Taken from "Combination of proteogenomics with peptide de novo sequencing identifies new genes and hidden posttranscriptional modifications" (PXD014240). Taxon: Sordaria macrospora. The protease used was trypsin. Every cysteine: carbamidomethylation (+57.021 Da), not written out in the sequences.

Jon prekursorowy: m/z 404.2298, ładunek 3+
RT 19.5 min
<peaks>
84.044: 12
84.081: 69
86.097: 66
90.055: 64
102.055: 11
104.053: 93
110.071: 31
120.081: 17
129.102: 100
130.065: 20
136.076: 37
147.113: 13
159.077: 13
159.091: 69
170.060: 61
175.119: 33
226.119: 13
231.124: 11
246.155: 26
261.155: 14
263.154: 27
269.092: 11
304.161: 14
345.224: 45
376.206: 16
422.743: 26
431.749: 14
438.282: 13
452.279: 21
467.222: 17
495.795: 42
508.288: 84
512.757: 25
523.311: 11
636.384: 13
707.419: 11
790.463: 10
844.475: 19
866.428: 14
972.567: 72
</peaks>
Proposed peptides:
1. KHTRPGLLSMA: 99%
Modifications: none | Chemical formula: C52H91N17O14S | Calculated monoisotopic mass: 1209.6652 Da | Bonds covered: 6 of 10 | Source protein: Peptidyl-prolyl cis-trans isomerase (SMACR_01404, A0A8S8ZUD7) | Location: 146-156 | Neutral mass: 1209.668 Da | Termini: one end was not made by the enzyme | Residues whose order the peaks leave open: K1-T3, P5-L7
Peaks accounted for:
90.055: y1
844.475: y8
422.743: y8²⁺
523.311: b4
790.463: b7
452.279: b8²⁺
495.795: b9²⁺
972.567: b9-H2O
84.081: imm. K-NH3
86.097: imm. L/I
104.053: imm. M
110.071: imm. H